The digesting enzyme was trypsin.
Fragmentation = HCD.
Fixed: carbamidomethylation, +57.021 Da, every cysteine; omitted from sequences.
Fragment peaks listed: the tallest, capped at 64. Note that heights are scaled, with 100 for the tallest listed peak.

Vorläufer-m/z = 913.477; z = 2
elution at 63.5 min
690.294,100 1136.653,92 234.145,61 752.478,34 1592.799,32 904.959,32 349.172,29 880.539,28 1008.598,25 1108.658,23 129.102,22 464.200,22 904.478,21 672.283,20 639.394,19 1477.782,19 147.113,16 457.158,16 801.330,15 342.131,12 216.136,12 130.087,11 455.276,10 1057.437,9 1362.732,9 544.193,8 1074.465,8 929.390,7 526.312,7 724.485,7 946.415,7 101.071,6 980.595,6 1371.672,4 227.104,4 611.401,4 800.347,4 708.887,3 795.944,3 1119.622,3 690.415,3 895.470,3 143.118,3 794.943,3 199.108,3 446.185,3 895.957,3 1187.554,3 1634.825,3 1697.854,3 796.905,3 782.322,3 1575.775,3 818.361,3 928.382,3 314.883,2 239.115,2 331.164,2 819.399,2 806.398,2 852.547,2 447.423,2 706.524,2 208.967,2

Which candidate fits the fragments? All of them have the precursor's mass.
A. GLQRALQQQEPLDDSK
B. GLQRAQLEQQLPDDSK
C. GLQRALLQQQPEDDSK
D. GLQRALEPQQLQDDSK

Chosen: C (GLQRALLQQQPEDDSK). Looking at matched b and y ions, we get 13 for A, 11 for B, 21 for C and 13 for D.

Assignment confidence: very high
Annotation:
| m/z | ion |
|---|---|
| 690.294 | y6 |
| 1136.653 | b10 |
| 234.145 | y2 |
| 752.478 | b7 |
| 1592.799 | b14 |
| 904.959 | parent-NH3^2 |
| 349.172 | y3 |
| 880.539 | b8 |
| 1008.598 | b9 |
| 1108.658 | a10 |
| 129.102 | y1-H2O |
| 464.200 | y4 |
| 904.478 | parent-H2O^2 |
| 672.283 | y6-H2O |
| 639.394 | b6 |
| 1477.782 | b13 |
| 147.113 | y1 |
| 457.158 | internal PEDD |
| 801.330 | y7-NH3 |
| 342.131 | internal PED |
| 216.136 | y2-H2O |
| 130.087 | y1-NH3 |
| 455.276 | b4 |
| 1057.437 | y9-NH3 |
| 1362.732 | b12 |
| 1074.465 | y9 |
| 929.390 | y8-NH3 |
| 526.312 | b5 |
| 724.485 | a7 |
| 946.415 | y8 |
| 101.071 | immonium Q |
| 980.595 | a9 |
| 1371.672 | y12 |
| 227.104 | internal PE |
| 611.401 | a6 |
| 800.347 | y7-H2O |
| 1119.622 | b10-NH3 |
| 143.118 | a2 |
| 199.108 | internal PE-CO |
| 446.185 | y4-H2O |
| 1187.554 | y10 |
| 796.905 | b14^2 |
| 1575.775 | b14-NH3 |
| 818.361 | y7 |
| 331.164 | y3-H2O |
| 852.547 | a8 |